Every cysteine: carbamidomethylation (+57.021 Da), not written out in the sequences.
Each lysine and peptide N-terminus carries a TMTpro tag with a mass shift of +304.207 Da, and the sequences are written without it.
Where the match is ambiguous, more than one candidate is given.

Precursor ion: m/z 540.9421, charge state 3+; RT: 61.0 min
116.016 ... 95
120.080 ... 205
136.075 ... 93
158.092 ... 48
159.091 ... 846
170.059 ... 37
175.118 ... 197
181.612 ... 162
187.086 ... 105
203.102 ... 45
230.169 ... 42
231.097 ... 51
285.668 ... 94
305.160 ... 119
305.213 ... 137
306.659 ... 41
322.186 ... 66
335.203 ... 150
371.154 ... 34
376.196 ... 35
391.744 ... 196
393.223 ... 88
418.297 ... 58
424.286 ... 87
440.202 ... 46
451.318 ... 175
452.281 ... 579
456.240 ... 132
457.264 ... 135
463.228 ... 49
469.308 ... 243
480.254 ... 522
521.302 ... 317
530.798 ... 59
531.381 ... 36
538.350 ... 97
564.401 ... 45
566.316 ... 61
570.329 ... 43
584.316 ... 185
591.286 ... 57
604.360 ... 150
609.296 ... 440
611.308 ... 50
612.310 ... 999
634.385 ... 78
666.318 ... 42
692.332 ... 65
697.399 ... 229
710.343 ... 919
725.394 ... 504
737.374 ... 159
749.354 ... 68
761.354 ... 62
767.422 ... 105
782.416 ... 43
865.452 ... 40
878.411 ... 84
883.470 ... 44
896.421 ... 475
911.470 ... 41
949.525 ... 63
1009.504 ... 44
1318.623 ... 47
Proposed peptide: FCIWTESAFR
P(correct): 0.99
PTMs: only the fixed ones
Formula: C69[13C]7H110N16[15N]2O19S
Precursor mass error: -2.8 ppm
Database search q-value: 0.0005
From protein: Large ribosomal subunit protein uL4 (RPL4, P36578)
Position in protein: 249-258
Taxon: Homo sapiens
Neutral mass: 1619.804 Da
Order not fixed by the main ion series: none
Peak annotations: 175.12 (y1), 322.19 (y2), 393.22 (y3), 480.25 (y4), 609.30 (y5), 710.34 (y6), 896.42 (y7), 1009.50 (y8), 452.28 (b1), 612.31 (b2), 725.39 (b3), 911.47 (b4), 158.09 (y1-NH3), 305.16 (y2-NH3), 376.20 (y3-NH3), 463.23 (y4-NH3), 591.29 (y5-H2O), 692.33 (y6-H2O), 878.41 (y7-H2O), 440.20 (y7-NH3++), 424.29 (a1), 584.32 (a2), 697.40 (a3), 203.10 (internal TE-CO), 231.10 (internal TE), 120.08 (Imm-F), 159.09 (Imm-W), 305.21 (whole tag)

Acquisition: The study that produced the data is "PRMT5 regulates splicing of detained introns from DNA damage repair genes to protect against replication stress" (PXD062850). Species: Homo sapiens. Conditions of this sample: material: Merkel cell carcinoma cells. The protease here was trypsin. Tandem mass spectra were obtained on Orbitrap Eclipse by means of HCD fragmentation.